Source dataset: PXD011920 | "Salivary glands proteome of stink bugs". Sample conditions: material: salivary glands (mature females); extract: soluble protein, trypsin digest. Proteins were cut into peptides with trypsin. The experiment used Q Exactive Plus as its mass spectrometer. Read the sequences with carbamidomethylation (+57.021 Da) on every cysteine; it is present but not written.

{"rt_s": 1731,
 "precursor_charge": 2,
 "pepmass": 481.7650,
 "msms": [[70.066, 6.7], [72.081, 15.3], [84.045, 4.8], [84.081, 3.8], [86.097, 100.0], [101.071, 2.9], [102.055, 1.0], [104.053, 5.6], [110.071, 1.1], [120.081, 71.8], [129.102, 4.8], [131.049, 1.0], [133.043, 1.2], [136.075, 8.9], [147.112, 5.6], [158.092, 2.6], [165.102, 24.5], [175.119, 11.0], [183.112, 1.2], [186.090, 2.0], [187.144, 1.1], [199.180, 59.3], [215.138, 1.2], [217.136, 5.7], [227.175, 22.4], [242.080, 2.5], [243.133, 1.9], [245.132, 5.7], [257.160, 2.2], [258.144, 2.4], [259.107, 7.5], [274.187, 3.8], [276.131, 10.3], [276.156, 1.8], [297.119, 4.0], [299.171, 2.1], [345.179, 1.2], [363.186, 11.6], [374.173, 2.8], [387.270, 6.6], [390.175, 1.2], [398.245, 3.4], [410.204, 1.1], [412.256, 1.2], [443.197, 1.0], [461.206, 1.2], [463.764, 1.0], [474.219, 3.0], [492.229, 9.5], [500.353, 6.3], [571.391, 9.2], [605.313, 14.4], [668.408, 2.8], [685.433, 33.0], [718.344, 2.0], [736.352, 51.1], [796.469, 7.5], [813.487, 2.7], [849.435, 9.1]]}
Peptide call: LLMLESEK 99%
Molecular formula: C42H75N9O14S
Precursor error: +0.0 ppm
Explained intensity: 56%
Bonds covered: 7 of 7
Measured neutral mass: 961.515 Da
Order taken from the database: none
Fragment assignments:
m/z 147.112: y1
m/z 276.156: y2
m/z 363.186: y3
m/z 492.229: y4
m/z 605.313: y5
m/z 736.352: y6
m/z 849.435: y7
m/z 227.175: b2
m/z 129.102: y1-H2O
m/z 258.144: y2-H2O
m/z 345.179: y3-H2O
m/z 474.219: y4-H2O
m/z 718.344: y6-H2O
m/z 199.180: a2
m/z 215.138: internal LE-CO
m/z 217.136: internal LM-CO
m/z 243.133: internal LE
m/z 245.132: internal LM
m/z 374.173: internal MLE
m/z 461.206: internal MLES
m/z 84.045: imm E-H2O
m/z 84.081: imm K-NH3
m/z 86.097: imm L/I
m/z 102.055: imm E
m/z 104.053: imm M